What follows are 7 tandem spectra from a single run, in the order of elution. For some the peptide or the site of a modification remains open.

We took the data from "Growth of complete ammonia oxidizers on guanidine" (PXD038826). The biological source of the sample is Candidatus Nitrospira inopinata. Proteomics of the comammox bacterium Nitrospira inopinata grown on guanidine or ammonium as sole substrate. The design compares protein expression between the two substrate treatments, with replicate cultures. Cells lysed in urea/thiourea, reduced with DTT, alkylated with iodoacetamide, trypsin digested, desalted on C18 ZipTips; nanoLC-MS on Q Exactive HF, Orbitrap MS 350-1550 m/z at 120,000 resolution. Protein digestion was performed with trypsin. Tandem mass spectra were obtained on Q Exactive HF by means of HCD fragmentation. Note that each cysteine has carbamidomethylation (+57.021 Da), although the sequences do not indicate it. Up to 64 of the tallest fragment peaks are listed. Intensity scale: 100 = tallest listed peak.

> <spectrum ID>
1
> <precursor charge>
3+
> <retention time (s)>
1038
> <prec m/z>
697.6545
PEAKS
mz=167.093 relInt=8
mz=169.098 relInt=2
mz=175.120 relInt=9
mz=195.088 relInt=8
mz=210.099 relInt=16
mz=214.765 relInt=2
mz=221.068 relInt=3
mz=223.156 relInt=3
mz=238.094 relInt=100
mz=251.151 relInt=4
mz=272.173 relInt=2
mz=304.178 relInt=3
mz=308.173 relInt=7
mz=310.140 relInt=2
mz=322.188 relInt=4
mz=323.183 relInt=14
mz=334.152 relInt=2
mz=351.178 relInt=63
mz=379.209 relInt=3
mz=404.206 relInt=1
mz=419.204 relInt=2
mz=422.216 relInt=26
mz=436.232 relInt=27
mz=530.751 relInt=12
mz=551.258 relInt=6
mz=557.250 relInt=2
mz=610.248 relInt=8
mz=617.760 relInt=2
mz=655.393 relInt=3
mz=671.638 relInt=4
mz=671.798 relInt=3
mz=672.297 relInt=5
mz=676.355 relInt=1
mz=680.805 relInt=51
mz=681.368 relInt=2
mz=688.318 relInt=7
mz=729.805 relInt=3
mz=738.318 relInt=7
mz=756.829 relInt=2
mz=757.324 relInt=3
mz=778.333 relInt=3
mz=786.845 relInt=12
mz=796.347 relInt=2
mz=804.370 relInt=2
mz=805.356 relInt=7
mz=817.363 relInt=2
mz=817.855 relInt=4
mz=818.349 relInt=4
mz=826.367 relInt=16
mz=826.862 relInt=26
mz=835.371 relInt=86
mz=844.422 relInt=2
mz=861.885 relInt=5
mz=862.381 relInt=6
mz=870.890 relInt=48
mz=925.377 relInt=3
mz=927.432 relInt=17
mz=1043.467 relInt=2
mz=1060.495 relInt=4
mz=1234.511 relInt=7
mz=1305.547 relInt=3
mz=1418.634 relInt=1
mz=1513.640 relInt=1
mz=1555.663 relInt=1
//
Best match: [+43.0058]-GHLAPPDGQDSERHDNFR
P(correct): 0.90
Molecular formula: C86H127N31O31
Monoisotopic mass: 2089.9314 Da
Matched intensity: 87%
Bond coverage: 13 of 17
Protein: Urease subunit alpha (ureC, A0A0S4KV95)
Species: Candidatus Nitrospira
Neutral mass: 2089.942 Da
Assignments:
* 169.10 = internal-AP
* 175.12 = y1
* 210.10 = a2
* 223.16 = internal-HL-CO
* 238.09 = b2
* 251.15 = internal-HL
* 304.18 = y2-H2O
* 310.14 = internal-PPD
* 322.19 = y2
* 323.18 = a3
* 351.18 = b3
* 404.21 = b4-H2O
* 419.20 = y3-NH3
* 422.22 = b4
* 436.23 = y3
* 530.75 = y8++
* 551.26 = y4
* 610.25 = internal-PPDGQD
* 671.80 = y11-H2O++
* 672.30 = y11-NH3++
* 680.81 = y11++
* 688.32 = y5
* 729.81 = y12-NH3++
* 738.32 = y12++
* 778.33 = y13-NH3++
* 786.85 = y13++
* 826.37 = y14-H2O++
* 826.86 = y14-NH3++
* 835.37 = y14++
* 844.42 = y6
* 861.89 = y15-H2O++
* 862.38 = y15-NH3++
* 870.89 = y15++
* 927.43 = y16++
* 1043.47 = y8-NH3
* 1060.50 = y8
* 1555.66 = y13-NH3

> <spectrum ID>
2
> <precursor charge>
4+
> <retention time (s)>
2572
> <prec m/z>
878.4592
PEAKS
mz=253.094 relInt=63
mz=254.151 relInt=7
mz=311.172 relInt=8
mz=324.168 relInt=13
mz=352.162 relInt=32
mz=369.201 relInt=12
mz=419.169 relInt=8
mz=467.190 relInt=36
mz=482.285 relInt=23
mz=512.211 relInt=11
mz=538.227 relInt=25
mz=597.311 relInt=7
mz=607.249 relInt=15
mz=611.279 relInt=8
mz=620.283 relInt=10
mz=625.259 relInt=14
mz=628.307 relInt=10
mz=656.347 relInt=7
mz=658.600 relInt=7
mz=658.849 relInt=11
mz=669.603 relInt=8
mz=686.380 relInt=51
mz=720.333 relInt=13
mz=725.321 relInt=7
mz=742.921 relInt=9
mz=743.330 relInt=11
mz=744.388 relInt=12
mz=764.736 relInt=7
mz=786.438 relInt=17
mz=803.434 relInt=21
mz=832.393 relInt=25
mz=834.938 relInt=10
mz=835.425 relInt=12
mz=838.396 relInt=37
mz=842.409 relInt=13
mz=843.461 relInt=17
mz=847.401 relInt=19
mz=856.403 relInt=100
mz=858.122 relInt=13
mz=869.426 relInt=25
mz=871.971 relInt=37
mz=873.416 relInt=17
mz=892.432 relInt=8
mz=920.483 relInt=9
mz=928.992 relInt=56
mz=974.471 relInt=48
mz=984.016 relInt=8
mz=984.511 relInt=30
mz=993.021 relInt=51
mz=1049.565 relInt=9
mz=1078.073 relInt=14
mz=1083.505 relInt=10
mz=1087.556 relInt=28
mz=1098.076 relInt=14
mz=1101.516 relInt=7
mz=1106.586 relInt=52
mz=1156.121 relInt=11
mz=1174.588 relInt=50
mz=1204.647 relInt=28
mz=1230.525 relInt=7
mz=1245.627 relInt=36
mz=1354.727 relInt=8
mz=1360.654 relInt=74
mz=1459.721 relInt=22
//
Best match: QSQQGVDITGSPVGGIQNGNSIPATAYGVVPANRR as its M+2 isotope
P(correct): 0.90
Molecular formula: C148H242N48O51
Monoisotopic mass: 3507.7819 Da
Matched intensity: 37%
Bond coverage: 14 of 34
Protein: Putative Iron(III) dicitrate transport protein FecA (NITINOP_1884, A0A0S4KUJ1)
Species: Candidatus Nitrospira
Neutral mass: 3509.808 Da (M+2 peak)
Assignments:
* 254.15 = internal-PVG
* 311.17 = internal-PVGG
* 512.21 = b5-NH3
* 611.28 = b6-NH3
* 628.31 = b6
* 686.38 = y13++
* 725.32 = b7-H2O
* 742.92 = y14++
* 743.33 = b7
* 786.44 = y15++
* 803.43 = y24+++
* 843.46 = y16++
* 871.97 = y17++
* 920.48 = y18-NH3++
* 928.99 = y18++
* 984.02 = y19-H2O++
* 984.51 = y19-NH3++
* 993.02 = y19++
* 1049.57 = y20++
* 1078.07 = y21++
* 1083.51 = b11-H2O
* 1098.08 = y22-NH3++
* 1101.52 = b11
* 1106.59 = y22++
* 1156.12 = y23++
* 1204.65 = y24++
* 1354.73 = y13-NH3

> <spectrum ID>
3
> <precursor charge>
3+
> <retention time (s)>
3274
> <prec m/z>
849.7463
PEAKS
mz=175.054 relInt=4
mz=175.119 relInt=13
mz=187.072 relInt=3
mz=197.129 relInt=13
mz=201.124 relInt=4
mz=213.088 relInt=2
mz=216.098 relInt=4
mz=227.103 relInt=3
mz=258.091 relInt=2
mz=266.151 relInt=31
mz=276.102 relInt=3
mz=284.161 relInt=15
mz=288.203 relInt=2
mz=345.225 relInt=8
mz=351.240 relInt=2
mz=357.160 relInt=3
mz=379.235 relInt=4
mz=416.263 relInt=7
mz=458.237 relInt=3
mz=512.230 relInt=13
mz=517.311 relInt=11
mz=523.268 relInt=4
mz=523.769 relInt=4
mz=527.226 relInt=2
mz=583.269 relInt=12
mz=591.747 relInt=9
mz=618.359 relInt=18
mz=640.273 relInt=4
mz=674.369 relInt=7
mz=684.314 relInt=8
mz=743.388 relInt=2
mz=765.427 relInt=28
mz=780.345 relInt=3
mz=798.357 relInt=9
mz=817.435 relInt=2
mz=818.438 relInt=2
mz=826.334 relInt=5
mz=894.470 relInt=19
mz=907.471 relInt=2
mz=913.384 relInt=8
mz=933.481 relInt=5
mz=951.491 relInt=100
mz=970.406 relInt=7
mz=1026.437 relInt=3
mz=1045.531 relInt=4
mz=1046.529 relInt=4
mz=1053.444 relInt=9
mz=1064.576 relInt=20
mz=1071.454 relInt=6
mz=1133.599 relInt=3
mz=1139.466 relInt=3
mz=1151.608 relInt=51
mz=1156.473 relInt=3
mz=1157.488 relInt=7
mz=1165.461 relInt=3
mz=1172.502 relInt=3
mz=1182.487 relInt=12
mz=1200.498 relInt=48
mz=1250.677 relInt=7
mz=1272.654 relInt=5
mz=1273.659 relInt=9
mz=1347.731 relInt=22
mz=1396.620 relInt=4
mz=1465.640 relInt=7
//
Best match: [+27.9949]-M[+15.9949]TVHATNNGTEPVSIGEFTTAGIR
P(correct): 0.25
Lower-ranked matches: M[+15.9949]TVHAT[+27.9949]NNGTEPVSIGEFTTAGIR - 0.15; M[+15.9949]T[+27.9949]VHATNNGTEPVSIGEFTTAGIR - 0.15; [+27.9949]-MTVH[+15.9949]ATNNGTEPVSIGEFTTAGIR - 0.05
Neutral mass: 2546.217 Da
Assignments (best match):
* 175.12 = y1
* 187.07 = internal-GE
* 197.13 = internal-PV
* 201.12 = internal-TV
* 213.09 = b2-CH4SO
* 216.10 = internal-TN
* 227.10 = internal-EP
* 266.15 = internal-PVS-H2O
* 284.16 = internal-PVS
* 288.20 = y2
* 345.23 = y3
* 416.26 = y4
* 517.31 = y5
* 527.23 = b10-H2O++
* 591.75 = b11-H2O++
* 618.36 = y6
* 640.27 = b12-H2O++
* 674.37 = y13++
* 765.43 = y7
* 894.47 = y8
* 913.38 = b8
* 933.48 = y9-H2O
* 951.49 = y9
* 970.41 = b9
* 1053.44 = b10-H2O
* 1064.58 = y10
* 1071.45 = b10
* 1133.60 = y11-H2O
* 1151.61 = y11
* 1172.50 = a11
* 1182.49 = b11-H2O
* 1200.50 = b11
* 1250.68 = y12
* 1347.73 = y13
* 1396.62 = b13
* 1465.64 = b14-H2O

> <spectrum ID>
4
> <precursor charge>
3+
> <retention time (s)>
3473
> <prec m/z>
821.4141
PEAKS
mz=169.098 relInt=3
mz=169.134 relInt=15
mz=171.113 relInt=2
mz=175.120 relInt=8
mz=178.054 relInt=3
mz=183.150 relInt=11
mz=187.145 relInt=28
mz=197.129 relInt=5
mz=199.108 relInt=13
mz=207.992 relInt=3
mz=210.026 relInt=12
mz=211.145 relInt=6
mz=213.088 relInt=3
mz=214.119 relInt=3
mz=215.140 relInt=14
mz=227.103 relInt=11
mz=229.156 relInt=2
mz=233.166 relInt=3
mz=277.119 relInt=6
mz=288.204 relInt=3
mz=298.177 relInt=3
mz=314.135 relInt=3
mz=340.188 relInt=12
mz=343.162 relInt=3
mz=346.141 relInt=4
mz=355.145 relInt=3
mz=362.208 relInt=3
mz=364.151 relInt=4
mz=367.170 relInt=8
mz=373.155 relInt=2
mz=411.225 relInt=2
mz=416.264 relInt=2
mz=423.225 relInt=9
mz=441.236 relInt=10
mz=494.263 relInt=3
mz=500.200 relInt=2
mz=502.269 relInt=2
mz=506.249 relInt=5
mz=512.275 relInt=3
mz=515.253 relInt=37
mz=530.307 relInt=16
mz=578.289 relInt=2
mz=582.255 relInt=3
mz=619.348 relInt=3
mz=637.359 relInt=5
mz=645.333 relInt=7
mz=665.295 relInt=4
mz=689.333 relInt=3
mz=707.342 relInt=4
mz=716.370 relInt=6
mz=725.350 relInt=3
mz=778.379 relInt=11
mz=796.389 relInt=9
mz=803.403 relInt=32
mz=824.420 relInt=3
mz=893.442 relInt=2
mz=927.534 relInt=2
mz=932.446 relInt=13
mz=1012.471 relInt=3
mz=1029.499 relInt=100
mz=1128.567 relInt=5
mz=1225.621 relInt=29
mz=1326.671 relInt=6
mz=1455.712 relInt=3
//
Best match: TIFESFAPIETPVPESADNQLR as its M+1 isotope
P(correct): 0.99
Molecular formula: C110H169N27O37
Monoisotopic mass: 2460.2173 Da
Matched intensity: 85%
Bond coverage: 19 of 21
Protein: Uncharacterized protein (NITINOP_3201, A0A0S4KXT7)
Species: Candidatus Nitrospira
Neutral mass: 2461.220 Da (M+1 peak)
Assignments:
* 169.10 = internal-AP
* 171.11 = internal-TP-CO
* 175.12 = y1
* 183.15 = internal-PI-CO
* 187.15 = a2
* 197.13 = b2-H2O
* 199.11 = internal-TP
* 211.15 = internal-PI
* 215.14 = b2
* 227.10 = internal-PE
* 277.12 = internal-FE
* 288.20 = y2
* 298.18 = internal-TPV
* 314.14 = internal-PES
* 340.19 = internal-PIE
* 346.14 = internal-FES-H2O
* 362.21 = b3
* 364.15 = internal-FES
* 411.23 = internal-APIE
* 416.26 = y3
* 423.23 = internal-PVPE
* 441.24 = internal-PIET
* 500.20 = internal-PESAD
* 506.25 = y9-H2O++
* 515.25 = y9++
* 530.31 = y4
* 578.29 = b5
* 637.36 = internal-PIETPV
* 645.33 = y5
* 707.34 = b6-H2O
* 716.37 = y6
* 725.35 = b6
* 778.38 = b7-H2O
* 796.39 = b7
* 803.40 = y7
* 824.42 = y15-H2O++
* 893.44 = b8
* 932.45 = y8
* 1012.47 = y9-NH3
* 1029.50 = y9
* 1128.57 = y10
* 1225.62 = y11
* 1326.67 = y12
* 1455.71 = y13

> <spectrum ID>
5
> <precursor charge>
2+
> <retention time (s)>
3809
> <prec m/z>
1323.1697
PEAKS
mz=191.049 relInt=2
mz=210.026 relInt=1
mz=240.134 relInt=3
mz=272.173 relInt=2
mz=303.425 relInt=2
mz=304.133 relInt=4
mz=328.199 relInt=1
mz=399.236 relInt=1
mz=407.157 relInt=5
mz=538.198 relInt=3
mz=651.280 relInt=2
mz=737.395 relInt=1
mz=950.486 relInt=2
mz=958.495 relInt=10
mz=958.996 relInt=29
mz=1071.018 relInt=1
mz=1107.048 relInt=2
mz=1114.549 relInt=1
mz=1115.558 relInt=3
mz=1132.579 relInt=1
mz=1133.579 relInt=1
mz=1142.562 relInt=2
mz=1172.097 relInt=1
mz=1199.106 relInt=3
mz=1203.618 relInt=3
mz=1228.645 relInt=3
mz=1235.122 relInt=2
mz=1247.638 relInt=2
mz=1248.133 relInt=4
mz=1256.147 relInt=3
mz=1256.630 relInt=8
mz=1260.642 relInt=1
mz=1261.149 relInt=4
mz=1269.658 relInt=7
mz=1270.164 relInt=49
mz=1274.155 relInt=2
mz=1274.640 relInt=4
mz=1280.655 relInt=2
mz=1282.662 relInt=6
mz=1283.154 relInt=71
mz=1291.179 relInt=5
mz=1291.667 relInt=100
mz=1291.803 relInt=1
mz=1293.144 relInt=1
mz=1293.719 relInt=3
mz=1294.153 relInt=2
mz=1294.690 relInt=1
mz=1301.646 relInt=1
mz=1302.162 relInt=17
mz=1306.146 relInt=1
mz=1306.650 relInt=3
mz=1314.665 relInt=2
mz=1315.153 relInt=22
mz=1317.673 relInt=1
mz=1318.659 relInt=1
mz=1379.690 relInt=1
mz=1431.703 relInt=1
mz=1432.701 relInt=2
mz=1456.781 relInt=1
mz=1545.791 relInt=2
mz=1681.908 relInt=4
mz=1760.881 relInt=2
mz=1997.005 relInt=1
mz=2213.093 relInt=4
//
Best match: [+43.0058]-M[+15.9949]LLPTDRNTLNNAFFTASYAGLR
P(correct): 0.40
Neutral mass: 2644.325 Da
Assignments:
* 191.05 = b1
* 240.13 = b2-CH4SO
* 304.13 = b2
* 328.20 = y3-NH3
* 399.24 = y4-NH3
* 737.40 = y7
* 958.50 = y17++
* 1115.56 = y10-NH3
* 1132.58 = y10
* 1133.58 = y10 isotope
* 1203.62 = y11
* 1431.70 = y13
* 1432.70 = y13 isotope

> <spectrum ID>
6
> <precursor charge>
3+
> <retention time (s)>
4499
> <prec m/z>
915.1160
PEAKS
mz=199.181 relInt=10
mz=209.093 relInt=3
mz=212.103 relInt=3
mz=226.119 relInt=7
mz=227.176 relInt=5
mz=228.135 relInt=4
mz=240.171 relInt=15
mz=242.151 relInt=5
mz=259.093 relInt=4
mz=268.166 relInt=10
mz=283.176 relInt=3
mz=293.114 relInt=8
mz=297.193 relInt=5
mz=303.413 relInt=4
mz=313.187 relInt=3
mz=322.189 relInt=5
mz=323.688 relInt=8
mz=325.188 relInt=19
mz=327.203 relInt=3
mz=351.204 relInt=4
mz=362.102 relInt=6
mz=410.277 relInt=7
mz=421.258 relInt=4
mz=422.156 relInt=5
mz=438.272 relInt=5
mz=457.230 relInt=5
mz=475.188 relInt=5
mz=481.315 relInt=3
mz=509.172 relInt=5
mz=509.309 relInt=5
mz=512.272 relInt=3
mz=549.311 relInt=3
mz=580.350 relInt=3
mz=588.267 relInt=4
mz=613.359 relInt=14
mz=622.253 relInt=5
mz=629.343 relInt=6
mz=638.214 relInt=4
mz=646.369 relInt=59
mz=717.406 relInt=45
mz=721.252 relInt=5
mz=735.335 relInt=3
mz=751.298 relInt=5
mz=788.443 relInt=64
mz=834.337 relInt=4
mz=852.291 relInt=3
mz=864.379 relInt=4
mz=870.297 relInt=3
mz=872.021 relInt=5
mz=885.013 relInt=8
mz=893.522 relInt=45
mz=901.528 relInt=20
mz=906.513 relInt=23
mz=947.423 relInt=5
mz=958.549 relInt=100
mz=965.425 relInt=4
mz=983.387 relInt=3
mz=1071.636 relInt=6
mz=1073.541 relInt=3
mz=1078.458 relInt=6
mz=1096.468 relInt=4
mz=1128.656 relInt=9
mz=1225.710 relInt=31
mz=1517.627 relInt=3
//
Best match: LIDDMFETMYEEPGIGLAAPQVFR as its M+1 isotope
P(correct): 0.99
Molecular formula: C124H188N28O38S2
Monoisotopic mass: 2741.3081 Da
Matched intensity: 75%
Bond coverage: 18 of 23
Protein: Peptide deformylase (def, A0A0S4KXV8)
Species: Candidatus Nitrospira
Neutral mass: 2742.326 Da (M+1 peak)
Assignments:
* 199.18 = a2
* 226.12 = internal-PQ
* 227.18 = b2
* 228.14 = internal-QV
* 242.15 = internal-GLA
* 259.09 = internal-EE
* 268.17 = internal-PGI
* 293.11 = internal-YE
* 313.19 = internal-GLAA
* 322.19 = y2
* 323.69 = y5++
* 325.19 = internal-PQV
* 362.10 = internal-DDM
* 421.26 = y3
* 422.16 = internal-YEE
* 438.27 = internal-PGIGL
* 457.23 = b4
* 475.19 = internal-IDDM
* 509.17 = internal-DDMF
* 509.31 = internal-PGIGLA
* 549.31 = y4
* 588.27 = b5
* 613.36 = y12++
* 629.34 = y5-NH3
* 646.37 = y5
* 717.41 = y6
* 735.34 = b6
* 788.44 = y7
* 864.38 = b7
* 901.53 = y8
* 947.42 = b8-H2O
* 958.55 = y9
* 965.43 = b8
* 1071.64 = y10
* 1078.46 = b9-H2O
* 1096.47 = b9
* 1128.66 = y11
* 1225.71 = y12
* 1517.63 = b12

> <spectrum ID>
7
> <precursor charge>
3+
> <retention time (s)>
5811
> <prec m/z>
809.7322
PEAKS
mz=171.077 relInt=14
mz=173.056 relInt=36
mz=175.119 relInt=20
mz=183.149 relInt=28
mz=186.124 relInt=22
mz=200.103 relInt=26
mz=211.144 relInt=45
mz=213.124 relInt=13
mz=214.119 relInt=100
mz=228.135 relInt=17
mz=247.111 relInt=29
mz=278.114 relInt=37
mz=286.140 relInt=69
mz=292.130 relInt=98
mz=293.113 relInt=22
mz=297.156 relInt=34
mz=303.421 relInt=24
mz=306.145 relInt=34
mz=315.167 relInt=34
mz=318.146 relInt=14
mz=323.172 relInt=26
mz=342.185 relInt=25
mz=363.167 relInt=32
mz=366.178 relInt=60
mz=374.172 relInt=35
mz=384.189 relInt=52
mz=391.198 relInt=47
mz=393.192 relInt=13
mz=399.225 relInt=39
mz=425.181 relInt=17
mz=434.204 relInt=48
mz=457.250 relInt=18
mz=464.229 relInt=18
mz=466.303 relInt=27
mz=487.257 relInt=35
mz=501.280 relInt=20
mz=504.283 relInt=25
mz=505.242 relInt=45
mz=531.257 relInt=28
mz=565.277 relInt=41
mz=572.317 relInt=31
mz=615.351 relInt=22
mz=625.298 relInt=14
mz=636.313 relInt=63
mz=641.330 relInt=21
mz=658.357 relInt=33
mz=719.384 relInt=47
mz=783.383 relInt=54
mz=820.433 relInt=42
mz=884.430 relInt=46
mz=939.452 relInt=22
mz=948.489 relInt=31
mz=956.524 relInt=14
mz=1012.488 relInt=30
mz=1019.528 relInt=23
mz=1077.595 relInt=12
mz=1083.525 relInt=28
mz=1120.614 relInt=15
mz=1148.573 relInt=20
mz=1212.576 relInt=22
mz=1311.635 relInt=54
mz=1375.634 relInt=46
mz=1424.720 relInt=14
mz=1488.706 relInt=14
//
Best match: [+43.0058]-AVTSFYNLIYEAQTFATAM[+15.9949]AR
P(correct): 0.85
Molecular formula: C109H163N27O34S
Monoisotopic mass: 2426.1576 Da
Matched intensity: 53%
Bond coverage: 14 of 20
Protein: Uncharacterized protein (NITINOP_0868, A0A0S4KN20)
Species: Candidatus Nitrospira
Neutral mass: 2426.175 Da
Assignments:
* 175.12 = y1
* 186.12 = a2
* 214.12 = b2
* 297.16 = b3-H2O
* 315.17 = b3
* 384.19 = b4-H2O
* 391.20 = internal-YNL
* 393.19 = y3
* 425.18 = internal-FYN
* 434.20 = y8-NH3++
* 464.23 = y4
* 501.28 = y5-CH4SO
* 504.28 = internal-YNLI
* 531.26 = b5-H2O
* 565.28 = y5
* 572.32 = y6-CH4SO
* 636.31 = y6
* 719.38 = y7-CH4SO
* 783.38 = y7
* 820.43 = y8-CH4SO
* 884.43 = y8
* 939.45 = b8
* 948.49 = y9-CH4SO
* 1012.49 = y9
* 1019.53 = y10-CH4SO
* 1083.53 = y10
* 1148.57 = y11-CH4SO
* 1212.58 = y11
* 1311.64 = y12-CH4SO
* 1375.63 = y12
* 1424.72 = y13-CH4SO
* 1488.71 = y13